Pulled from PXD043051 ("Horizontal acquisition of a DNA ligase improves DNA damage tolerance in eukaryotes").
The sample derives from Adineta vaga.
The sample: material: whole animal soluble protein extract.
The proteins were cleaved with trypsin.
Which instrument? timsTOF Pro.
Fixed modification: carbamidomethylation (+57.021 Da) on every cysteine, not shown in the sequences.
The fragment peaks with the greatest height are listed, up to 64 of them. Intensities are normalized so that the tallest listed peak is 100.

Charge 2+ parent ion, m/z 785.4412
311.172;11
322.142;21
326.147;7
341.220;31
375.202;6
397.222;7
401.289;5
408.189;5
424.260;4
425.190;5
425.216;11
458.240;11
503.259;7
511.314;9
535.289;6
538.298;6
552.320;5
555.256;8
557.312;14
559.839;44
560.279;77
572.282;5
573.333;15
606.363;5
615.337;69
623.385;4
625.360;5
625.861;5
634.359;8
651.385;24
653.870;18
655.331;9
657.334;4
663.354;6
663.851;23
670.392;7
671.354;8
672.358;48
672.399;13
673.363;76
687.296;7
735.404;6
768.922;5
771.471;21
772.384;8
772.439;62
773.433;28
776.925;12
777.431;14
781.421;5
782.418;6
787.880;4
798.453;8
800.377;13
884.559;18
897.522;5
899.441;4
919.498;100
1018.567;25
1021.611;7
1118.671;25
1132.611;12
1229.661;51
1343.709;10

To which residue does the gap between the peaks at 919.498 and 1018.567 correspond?
Here the gap is 99.069, a match for valine (V) with its residue mass of 99.068.

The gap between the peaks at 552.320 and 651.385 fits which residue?
The separation is 99.065, consistent with valine (V) at residue mass 99.068.

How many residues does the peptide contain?
A total of 14 residues.

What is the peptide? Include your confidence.
- LINPNVFVLGQEAR (near certain, 99%)

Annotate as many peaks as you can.
311.17 is internal PNV; 326.15 is internal NPN; 341.22 is b3; 375.20 is y3; 425.22 is internal NPNV; 458.24 is internal PNVF; 503.26 is y4; 535.29 is b5-NH3; 552.32 is b5; 557.31 is internal PNVFV; 560.28 is y5; 615.34 is y11++; 623.39 is a6; 634.36 is b6-NH3; 651.39 is b6; 663.35 is y12-H2O++; 663.85 is y12-NH3++; 670.39 is internal PNVFVL; 672.36 is y12++; 673.36 is y6; 772.44 is y7; 776.93 is precursor-NH3++; 777.43 is precursor-NH3++ M+1; 781.42 is b7-NH3; 798.45 is b7; 897.52 is b8; 919.50 is y8; 1018.57 is y9; 1132.61 is y10; 1229.66 is y11; 1343.71 is y12

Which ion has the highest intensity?
The identity of the m/z 919.498 peak is y8: the last 8 residues (FVLGQEAR), charge 1+.

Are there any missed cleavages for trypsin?
There are none.

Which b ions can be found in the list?
b3, b5, b6, b7 and b8.

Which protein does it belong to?
26S proteasome non-ATPase regulatory subunit 14 (EDS130_LOCUS6608, A0A813V7S8, Adineta ricciae), residues 166 to 179; the same sequence is also encoded elsewhere (other genes: 7).